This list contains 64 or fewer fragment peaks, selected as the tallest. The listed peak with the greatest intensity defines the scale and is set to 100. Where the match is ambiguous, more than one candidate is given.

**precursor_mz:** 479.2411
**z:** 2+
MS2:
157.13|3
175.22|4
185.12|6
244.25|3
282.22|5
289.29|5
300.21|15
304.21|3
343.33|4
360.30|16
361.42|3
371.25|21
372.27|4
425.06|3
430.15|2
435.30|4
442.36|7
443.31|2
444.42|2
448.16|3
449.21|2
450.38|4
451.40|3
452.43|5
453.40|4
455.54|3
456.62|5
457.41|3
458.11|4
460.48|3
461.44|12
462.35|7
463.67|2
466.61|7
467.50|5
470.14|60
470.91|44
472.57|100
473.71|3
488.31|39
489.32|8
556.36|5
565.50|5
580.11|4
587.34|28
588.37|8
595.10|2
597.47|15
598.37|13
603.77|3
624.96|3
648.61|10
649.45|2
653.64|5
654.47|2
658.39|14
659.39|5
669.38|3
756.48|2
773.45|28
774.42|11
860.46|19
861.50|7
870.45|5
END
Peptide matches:
* PSDAVQANR [99%]
Modifications: none
Theoretical neutral mass: 956.4676 Da
Bonds covered: 8 of 8
Annotated peaks: 488.31 y4 | 587.34 y5 | 773.45 y7 | 371.25 b4 | 860.46 y8 | 360.30 y3 | 300.21 b3 | 658.39 y6 | 598.37 b6 | 774.42 y7 M+1 | 588.37 y5 M+1 | 489.32 y4 M+1 | 861.50 y8 M+1 | 185.12 b2 | 289.29 y2 | 282.22 b3-H2O | 659.39 y6 M+1 | 175.22 y1 | 372.27 b4 M+1 | 361.42 y3 M+1 | 669.38 b7 | 756.48 y7-NH3

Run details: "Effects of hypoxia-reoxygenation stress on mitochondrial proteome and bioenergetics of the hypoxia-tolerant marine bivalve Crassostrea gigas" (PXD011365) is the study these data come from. Sample source (organism): Magallana gigas. Sample details: material: gill mitochondria; extract: phosphoprotein-enriched mitochondrial proteins. The enzyme used for digestion was trypsin. Fragment m/z values are accurate only to about 0.5.